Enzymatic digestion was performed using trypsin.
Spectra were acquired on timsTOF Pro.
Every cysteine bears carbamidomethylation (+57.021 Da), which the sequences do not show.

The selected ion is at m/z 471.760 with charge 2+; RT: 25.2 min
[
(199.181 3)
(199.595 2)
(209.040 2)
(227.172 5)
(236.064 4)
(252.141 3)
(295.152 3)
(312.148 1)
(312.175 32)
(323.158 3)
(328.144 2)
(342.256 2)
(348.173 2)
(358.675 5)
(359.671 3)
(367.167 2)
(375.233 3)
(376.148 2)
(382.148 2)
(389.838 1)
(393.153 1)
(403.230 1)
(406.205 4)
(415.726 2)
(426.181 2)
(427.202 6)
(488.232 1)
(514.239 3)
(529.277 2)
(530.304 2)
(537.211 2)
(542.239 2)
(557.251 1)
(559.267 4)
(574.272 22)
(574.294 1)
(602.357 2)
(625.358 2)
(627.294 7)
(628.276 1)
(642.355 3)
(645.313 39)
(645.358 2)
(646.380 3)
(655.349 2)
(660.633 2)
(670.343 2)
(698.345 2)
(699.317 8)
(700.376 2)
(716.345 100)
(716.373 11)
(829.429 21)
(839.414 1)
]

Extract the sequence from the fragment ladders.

Converting the precursor at m/z 471.760 (2+) to neutral mass gives 941.505 Da.

y series | from C-terminus | start H2O + H+ (19.018):
y2 312.175: +293.157 = a mass that would fit H + R
y3 427.202: +115.027 = D
y4 574.272: +147.070 = F
y5 645.313: +71.041 = A
y6 716.345: +71.032 = A
y7 829.429: +113.084 = L/I
Delta (MH+ - last y): 113.08 = L/I

The steps fix LLAAFD<293.157>, where a mass stands for residues that they leave open. Any L could be I.

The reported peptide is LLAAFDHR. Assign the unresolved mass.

HR accounts for the 293.157 gap (calc. 293.160).
Whole peptide: calculated 941.508 Da, measured 941.505.

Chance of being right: 0.99
Marked peaks: a2 199.181; b2 227.172; y2-NH3 295.152; y2 312.175; y5(2+) 323.158; y6(2+) 358.675; int(LAAF) 403.230; y3 427.202; y4-NH3 557.251; y4 574.272; y5-H2O 627.294; y5-NH3 628.276; y5 645.313; y6-H2O 698.345; y6-NH3 699.317; y6 716.345; y7 829.429